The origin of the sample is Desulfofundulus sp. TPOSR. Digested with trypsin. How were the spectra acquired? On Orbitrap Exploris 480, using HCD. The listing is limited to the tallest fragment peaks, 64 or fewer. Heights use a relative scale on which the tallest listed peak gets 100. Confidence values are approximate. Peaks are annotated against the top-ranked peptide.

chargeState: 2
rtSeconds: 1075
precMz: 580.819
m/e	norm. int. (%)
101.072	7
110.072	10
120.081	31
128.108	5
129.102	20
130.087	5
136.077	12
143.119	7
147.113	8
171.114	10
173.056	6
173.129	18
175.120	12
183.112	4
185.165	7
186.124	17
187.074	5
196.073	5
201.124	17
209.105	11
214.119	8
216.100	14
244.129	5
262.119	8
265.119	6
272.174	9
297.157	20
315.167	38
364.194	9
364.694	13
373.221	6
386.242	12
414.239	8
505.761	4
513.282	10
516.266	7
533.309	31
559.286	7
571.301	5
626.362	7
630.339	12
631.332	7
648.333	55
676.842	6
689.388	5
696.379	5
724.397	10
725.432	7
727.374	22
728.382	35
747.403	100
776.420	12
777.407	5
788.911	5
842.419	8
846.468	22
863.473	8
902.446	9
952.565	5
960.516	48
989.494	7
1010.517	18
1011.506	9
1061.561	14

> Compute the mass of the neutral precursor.
The neutral mass is 1159.623 Da, from (m/z − 1.00728) × 2.

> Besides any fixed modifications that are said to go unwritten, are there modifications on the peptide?
No modifications to list.

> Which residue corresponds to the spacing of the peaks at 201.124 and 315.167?
The spacing comes out at 114.043. That corresponds to asparagine (N), residue mass 114.043.

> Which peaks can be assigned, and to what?
y1 175.120
y5 533.309
y6 648.333
y7 747.403
y8 846.468
y9 960.516
y10 1061.561
b2 201.124
b3 315.167
b4 414.239
b2-H2O 183.112
b3-H2O 297.157
a2 173.129
a4 386.242
internal NV-CO 186.124
internal NV 214.119
internal TN 216.100

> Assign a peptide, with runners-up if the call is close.
VTNVVDSSIAR, probability 99%

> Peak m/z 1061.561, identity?
m/z 1061.561 = y10; the last 10 residues (TNVVDSSIAR), charge 1+.